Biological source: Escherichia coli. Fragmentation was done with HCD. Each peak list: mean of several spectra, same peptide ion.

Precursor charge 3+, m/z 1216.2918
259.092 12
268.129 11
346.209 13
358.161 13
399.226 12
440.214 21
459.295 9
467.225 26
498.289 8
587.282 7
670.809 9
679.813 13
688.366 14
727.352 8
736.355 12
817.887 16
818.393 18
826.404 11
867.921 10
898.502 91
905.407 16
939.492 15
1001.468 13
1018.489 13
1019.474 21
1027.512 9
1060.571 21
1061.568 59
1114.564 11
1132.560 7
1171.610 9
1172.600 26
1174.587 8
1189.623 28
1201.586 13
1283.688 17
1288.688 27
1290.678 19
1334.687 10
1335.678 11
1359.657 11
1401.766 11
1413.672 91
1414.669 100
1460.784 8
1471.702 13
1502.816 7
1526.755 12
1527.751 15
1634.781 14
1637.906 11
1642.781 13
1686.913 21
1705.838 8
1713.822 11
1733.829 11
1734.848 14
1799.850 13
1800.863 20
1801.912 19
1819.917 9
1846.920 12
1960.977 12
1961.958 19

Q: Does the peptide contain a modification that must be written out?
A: Yes, report carbamidomethylation on C7.

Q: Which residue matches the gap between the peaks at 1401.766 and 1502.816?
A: Between the peaks lies a gap of 101.050, matching threonine (T), for which the residue mass is 101.048.

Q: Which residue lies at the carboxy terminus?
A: Lysine (K).

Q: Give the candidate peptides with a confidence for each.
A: EEVMLTC(cam)RPGNALYVINPSTLVQYPLNDIAQK
Match probability: 99%
Lower-ranked matches: none found

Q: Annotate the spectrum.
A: y8 (898.502), y9 (1061.568), y10 (1189.623), y11 (1288.688), y10-17 (1172.600), y15 (1686.913), int PLND (440.214), b8 (1019.474), b17 13C (1961.958), b14^2 13C (818.393), b14^2 (817.887), y6 (688.366), b14 (1634.781), b15 13C (1734.848), b8-18 (1001.468), b12^2 (679.813), b13 (1471.702), b3 (358.161), y3 (346.209), b17 (1960.977), b13^2 (736.355), int PSTL (399.226), b2 (259.092), b16 (1846.920), b20-18^2 (1114.564), y12 (1401.766), b15 (1733.829), y4 (459.295), y10-18 (1171.610), b12-18^2 (670.809), a15 (1705.838), int PSTLV (498.289), b13-18^2 (727.352), b10^2 (587.282), y13 (1502.816)

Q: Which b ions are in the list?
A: b2, b3, b8, b10, b12, b13, b14, b15, b16 and b17.

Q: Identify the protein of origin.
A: Uncharacterized protein YebY (yebY, P64506), residues 42 to 73.